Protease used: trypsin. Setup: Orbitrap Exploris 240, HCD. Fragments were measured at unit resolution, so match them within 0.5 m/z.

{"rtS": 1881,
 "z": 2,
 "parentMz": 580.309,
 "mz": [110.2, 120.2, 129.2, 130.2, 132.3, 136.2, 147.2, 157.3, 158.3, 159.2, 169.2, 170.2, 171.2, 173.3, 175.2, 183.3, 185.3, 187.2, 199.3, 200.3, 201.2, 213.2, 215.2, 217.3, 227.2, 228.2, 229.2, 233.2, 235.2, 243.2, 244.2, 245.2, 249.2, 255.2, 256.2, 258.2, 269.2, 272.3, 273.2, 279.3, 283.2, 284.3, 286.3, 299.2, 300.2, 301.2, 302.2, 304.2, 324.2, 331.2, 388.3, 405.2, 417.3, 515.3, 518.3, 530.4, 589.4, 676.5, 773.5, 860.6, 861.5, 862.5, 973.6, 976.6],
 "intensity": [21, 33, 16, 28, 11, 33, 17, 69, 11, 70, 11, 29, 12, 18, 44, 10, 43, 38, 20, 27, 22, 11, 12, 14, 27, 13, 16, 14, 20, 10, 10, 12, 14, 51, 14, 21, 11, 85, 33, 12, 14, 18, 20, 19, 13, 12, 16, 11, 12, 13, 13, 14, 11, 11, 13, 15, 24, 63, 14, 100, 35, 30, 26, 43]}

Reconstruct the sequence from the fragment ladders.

With a charge of 2+, the precursor at m/z 580.309 amounts to 1158.603 Da as a neutral molecule.

Take water plus a proton (19.018) as the start and read the y series from the C-terminus:
y1 175.2: +156.2 = R
y2 304.2: +129.0 = E
y3 417.3: +113.1 = L/I
y4 530.4: +113.1 = L/I
y6 773.5: +243.1 = possibly D + K/Q, or E + N, or G + W, or R + S (order not shown)
y7 860.6: +87.1 = S
y8 973.6: +113.0 = L/I
Intact peptide (MH+) less the final y ion: 186.0 = W

These singly charged ions give only part of the sequence: WLS[243.1]LLER. Any L could be I.

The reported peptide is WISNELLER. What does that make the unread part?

NE weighs 243.086, for the gap of 243.1.
The whole peptide comes to 1158.603 Da, against 1158.603 measured.

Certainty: secure
Peak identities: 157.3 = y1-H2O, 175.2 = y1, 272.3 = a2, 286.3 = y2-H2O, 304.2 = y2, 417.3 = y3, 530.4 = y4, 773.5 = y6, 860.6 = y7, 861.5 = y7 13C, 973.6 = y8